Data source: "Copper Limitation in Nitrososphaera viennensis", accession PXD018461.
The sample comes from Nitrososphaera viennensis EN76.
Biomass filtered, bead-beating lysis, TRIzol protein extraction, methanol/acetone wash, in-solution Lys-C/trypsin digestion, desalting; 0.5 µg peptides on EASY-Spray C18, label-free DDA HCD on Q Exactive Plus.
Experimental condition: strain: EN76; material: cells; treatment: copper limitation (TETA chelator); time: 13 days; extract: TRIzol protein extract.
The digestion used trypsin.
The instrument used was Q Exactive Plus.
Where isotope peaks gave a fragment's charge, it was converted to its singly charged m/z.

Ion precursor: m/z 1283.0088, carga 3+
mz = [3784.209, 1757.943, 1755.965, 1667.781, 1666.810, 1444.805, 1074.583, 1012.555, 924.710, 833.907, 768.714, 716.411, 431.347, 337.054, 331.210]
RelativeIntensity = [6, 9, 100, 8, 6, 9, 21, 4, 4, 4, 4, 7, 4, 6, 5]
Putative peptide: LFGGNNDNRFVEGFVIVNVPVDSGLLGTLSGGTAVVGR
Est. probability: 60%
Could also be: other (prob. 40%)
Neutral mass: 3846.005 Da
Interpreted peaks: 331.210 [y3]; 716.411 [y8]; 833.907 [b15++]; 1074.583 [y12]; 1444.805 [y16]; 1666.810 [b15]; 1755.965 [y19]